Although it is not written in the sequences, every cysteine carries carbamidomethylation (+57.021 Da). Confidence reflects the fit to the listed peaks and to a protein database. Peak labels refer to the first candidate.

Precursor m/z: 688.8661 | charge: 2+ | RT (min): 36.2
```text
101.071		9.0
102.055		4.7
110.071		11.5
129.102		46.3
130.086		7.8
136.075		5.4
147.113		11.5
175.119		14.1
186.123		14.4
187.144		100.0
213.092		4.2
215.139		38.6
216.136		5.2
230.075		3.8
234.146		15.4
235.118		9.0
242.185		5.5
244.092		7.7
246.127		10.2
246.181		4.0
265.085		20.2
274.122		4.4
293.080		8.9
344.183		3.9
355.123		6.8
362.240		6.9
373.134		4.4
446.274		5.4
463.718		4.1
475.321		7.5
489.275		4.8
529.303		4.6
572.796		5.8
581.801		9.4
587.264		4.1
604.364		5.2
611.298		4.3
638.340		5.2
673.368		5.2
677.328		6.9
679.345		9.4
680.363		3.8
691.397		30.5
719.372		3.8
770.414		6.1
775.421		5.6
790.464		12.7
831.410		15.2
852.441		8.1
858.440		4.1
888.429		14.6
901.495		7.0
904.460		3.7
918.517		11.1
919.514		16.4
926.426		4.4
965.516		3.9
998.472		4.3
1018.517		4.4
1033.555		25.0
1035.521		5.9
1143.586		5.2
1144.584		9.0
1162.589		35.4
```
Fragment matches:
  147.11 y1 +K
  234.15 y2 +S
  362.24 y3 +K
  475.32 y4 +L
  604.36 y5 +E
  691.40 y6 +S
  790.46 y7 +V
  918.52 y8 +Q
  1033.56 y9 +D
  1162.59 y10 +E
  581.80 y10 2+
  638.34 y11 2+ +L
  215.14 b2 +TL
  344.18 b3 +E
  587.26 b5 +DQ
  1143.59 b10
  129.10 y1-H2O
  130.09 y1-NH3
  216.14 y2-H2O
  901.50 y8-NH3
  1144.58 y10-H2O
  572.80 y10-H2O 2+
  998.47 b9-NH3
  187.14 a2
  680.36 precursor-NH3 2+
  242.19 int(LK)
  244.09 int(DQ)
  355.12 int(EDQ-H2O)
  373.13 int(EDQ)
  101.07 imm. Q
  102.06 imm. E
Interpretation: TLEDQVSELKSK
P(correct): 99%
Modified residues: none; Elemental formula: C58H101N15O23; Precursor error: -1.3 ppm; Backbone bonds with an ion: 11 of 11; Measured neutral mass: 1375.718 Da

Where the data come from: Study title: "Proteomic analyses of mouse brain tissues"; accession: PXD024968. This one is from Mus musculus. Proteolysis: trypsin. Spectra from Q Exactive HF, fragmentation method HCD.